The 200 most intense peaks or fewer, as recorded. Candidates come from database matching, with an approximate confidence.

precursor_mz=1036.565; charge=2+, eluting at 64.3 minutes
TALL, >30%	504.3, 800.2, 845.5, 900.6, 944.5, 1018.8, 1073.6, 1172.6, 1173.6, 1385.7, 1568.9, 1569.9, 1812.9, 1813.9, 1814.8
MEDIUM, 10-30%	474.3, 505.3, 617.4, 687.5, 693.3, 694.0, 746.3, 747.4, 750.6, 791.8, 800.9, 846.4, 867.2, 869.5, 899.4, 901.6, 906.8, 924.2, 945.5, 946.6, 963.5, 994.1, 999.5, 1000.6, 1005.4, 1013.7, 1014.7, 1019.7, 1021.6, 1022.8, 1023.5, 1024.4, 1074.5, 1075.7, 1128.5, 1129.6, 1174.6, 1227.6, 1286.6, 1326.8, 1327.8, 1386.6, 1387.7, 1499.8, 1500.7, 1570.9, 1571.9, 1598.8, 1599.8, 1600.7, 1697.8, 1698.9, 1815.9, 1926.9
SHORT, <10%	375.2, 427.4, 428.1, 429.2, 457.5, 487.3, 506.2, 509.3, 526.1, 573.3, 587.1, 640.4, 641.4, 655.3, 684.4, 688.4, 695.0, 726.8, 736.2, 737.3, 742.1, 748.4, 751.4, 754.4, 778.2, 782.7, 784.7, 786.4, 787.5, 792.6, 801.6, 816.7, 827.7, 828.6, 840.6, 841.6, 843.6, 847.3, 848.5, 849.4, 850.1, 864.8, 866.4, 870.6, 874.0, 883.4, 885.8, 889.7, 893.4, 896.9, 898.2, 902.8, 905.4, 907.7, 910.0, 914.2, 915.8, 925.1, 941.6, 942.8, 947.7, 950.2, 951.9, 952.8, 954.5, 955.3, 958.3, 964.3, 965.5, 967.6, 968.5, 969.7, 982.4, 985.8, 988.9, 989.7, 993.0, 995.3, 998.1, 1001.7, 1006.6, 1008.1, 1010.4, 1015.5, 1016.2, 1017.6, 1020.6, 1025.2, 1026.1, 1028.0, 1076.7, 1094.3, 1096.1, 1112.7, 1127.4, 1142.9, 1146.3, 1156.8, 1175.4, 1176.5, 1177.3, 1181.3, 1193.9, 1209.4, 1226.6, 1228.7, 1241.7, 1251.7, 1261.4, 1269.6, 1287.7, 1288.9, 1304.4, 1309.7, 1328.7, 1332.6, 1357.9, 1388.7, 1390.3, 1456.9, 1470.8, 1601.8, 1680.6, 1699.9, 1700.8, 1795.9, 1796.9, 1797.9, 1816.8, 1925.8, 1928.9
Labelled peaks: [(375.2, "y3"), (474.3, "y4"), (573.3, "y5"), (687.5, "y6"), (786.4, "y7"), (900.6, "y8"), (999.5, "y9"), (1128.5, "y10"), (1227.6, "y11"), (1326.8, "y12"), (1568.9, "y14"), (504.3, "b4"), (617.4, "b5"), (746.3, "b6"), (845.5, "b7"), (944.5, "b8"), (1073.6, "b9"), (1172.6, "b10"), (1286.6, "b11"), (1385.7, "b12"), (1499.8, "b13"), (1598.8, "b14"), (800.2, "b14^2"), (1697.8, "b15"), (1812.9, "b16"), (1309.7, "y12-17"), (487.3, "b4-17"), (1269.6, "b11-17"), (1795.9, "b16-17"), (505.3, "b4 isotope"), (688.4, "y6 isotope"), (846.4, "b7 isotope"), (901.6, "y8 isotope"), (945.5, "b8 isotope"), (1000.6, "y9 isotope"), (1074.5, "b9 isotope"), (1173.6, "b10 isotope"), (1228.7, "y11 isotope"), (1287.7, "b11 isotope"), (1327.8, "y12 isotope"), (1386.6, "b12 isotope"), (1569.9, "y14 isotope"), (1599.8, "b14 isotope"), (1698.9, "b15 isotope"), (1796.9, "b16-17 isotope"), (1813.9, "b16 isotope")]
Proposed sequence: RMTDLEVVEVNVNVVDIK
Estimated confidence: 90%
Modifications: none; Calculated mass: 2071.0983 Da; Intensity explained: 48%; Bonds covered: 13 of 17; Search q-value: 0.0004; Order taken from the database: R1-D4, I17-K18

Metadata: Species listed for the study: Streptococcus agalactiae FSL S3-026 and Streptococcus dysgalactiae subsp. equisimilis SK1249. The protease here was trypsin. MS2 resolution: low (0.5 m/z tolerance).